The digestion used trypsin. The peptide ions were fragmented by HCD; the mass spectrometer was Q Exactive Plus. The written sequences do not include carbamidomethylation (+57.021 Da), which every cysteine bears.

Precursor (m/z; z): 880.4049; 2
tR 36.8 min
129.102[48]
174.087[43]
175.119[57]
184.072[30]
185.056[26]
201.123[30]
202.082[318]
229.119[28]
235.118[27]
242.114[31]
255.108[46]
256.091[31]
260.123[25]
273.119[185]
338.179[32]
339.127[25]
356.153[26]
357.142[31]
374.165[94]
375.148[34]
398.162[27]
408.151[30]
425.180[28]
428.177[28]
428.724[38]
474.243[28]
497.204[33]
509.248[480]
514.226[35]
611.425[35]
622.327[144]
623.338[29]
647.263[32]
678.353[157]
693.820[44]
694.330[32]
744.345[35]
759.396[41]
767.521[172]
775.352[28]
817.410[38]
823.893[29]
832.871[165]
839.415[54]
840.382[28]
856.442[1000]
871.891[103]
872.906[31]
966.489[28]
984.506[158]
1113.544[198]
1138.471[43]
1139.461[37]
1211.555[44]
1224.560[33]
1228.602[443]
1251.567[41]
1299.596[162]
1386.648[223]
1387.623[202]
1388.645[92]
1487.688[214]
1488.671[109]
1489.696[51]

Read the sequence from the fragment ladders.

The precursor m/z of 880.4049 at charge 2+ translates to a neutral mass of 1758.795 Da.

y fragments, read from the C-terminus, starting with one water and one proton (19.018):
y1 175.119: +156.101 = R
y2 338.179: +163.060 = Y
y4 509.248: +171.069 = a mass that would fit G + N
y5 622.327: +113.079 = L/I
y6 759.396: +137.069 = H
y7 856.442: +97.046 = P
y8 984.506: +128.064 = Q
y9 1113.544: +129.038 = E
y11 1299.596: +186.052 = a mass that would fit A + D, or E + G
y13 1487.688: +188.092 = a mass that would fit S + T
Step from the last y ion to MH+: 272.11 = an unassigned stretch

b series from the N-terminal end, starting value H+ (1.007):
b2 202.082: +201.075 = a mass that would fit N + S
b3 273.119: +71.037 = A
b4 374.165: +101.046 = T
b? 647.263: +273.098 = a mass that would fit C(+57.02) + L/I, or S + W
b? 1138.471: +491.208 = an unassigned stretch
b? 1251.567: +113.096 = L/I

From b 374.165, y 1299.596 and the neutral mass: 87.05 = S

What the steps support is <201.075>ATS<186.052>EQPHL<171.069>YR; they leave the rest open. Each L may be isoleucine.

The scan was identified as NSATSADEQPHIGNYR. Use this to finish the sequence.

201.075 Da is NS, whose residues add up to 201.075.
186.052 Da is AD, whose residues add up to 186.064.
171.069 Da is GN, whose residues add up to 171.064.
Calculated mass 1758.792 Da; observed 1758.795 Da.

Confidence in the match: 0.99
Marked peaks: 174.09 [a(2)]; 175.12 [y(1)]; 184.07 [b(2)-H2O]; 185.06 [b(2)-NH3]; 202.08 [b(2)]; 235.12 [int PH]; 242.11 [int SAT-H2O]; 255.11 [b(3)-H2O]; 256.09 [b(3)-NH3]; 260.12 [int SAT]; 273.12 [b(3)]; 338.18 [y(2)]; 356.15 [b(4)-H2O]; 357.14 [b(4)-NH3]; 374.17 [b(4)]; 375.15 [int TSAD]; 509.25 [y(4)]; 514.23 [b(6)-H2O]; 622.33 [y(5)]; 647.26 [b(7)]; 693.82 [y(12)++]; 744.35 [y(13)++]; 759.40 [y(6)]; 839.42 [y(7)-NH3]; 856.44 [y(7)]; 871.89 [parent-NH3++]; 984.51 [y(8)]; 1113.54 [y(9)]; 1138.47 [b(11)]; 1211.56 [y(10)-NH3]; 1251.57 [b(12)]; 1299.60 [y(11)]; 1386.65 [y(12)]; 1487.69 [y(13)]